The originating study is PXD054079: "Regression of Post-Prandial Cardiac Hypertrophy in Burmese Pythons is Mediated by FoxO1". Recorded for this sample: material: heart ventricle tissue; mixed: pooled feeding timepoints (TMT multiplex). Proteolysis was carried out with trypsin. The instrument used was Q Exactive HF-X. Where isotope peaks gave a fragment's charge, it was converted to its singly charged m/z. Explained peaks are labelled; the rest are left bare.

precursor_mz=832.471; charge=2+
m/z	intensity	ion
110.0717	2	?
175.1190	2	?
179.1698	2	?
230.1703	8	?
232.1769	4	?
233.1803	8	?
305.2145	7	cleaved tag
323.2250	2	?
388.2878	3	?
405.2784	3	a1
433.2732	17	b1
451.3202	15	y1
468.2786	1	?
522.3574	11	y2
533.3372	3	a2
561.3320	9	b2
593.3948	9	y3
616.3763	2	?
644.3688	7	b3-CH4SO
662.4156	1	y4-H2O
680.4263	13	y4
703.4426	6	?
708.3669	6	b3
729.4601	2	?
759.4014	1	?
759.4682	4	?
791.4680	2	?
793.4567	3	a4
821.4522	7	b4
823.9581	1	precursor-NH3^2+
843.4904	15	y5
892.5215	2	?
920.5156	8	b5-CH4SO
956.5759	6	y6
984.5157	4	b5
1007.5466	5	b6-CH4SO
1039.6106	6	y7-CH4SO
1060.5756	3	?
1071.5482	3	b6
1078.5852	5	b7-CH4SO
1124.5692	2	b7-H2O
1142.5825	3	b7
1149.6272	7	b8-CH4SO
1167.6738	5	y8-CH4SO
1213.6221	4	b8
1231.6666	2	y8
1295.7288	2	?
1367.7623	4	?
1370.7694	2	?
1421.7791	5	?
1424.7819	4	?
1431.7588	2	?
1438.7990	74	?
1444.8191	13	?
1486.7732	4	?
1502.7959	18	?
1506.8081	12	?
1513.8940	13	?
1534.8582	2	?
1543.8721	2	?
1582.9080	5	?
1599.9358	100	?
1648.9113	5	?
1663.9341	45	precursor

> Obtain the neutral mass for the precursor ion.
Neutral mass: 1662.927 Da; formula: (m/z − 1.00728) × 2.

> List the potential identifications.
(tmtpro)-QQM(ox)IYSAAK(tmtpro)
Assignment confidence: 0.99

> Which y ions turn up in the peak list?
y1, y2, y3, y4, y5, y6 and y8.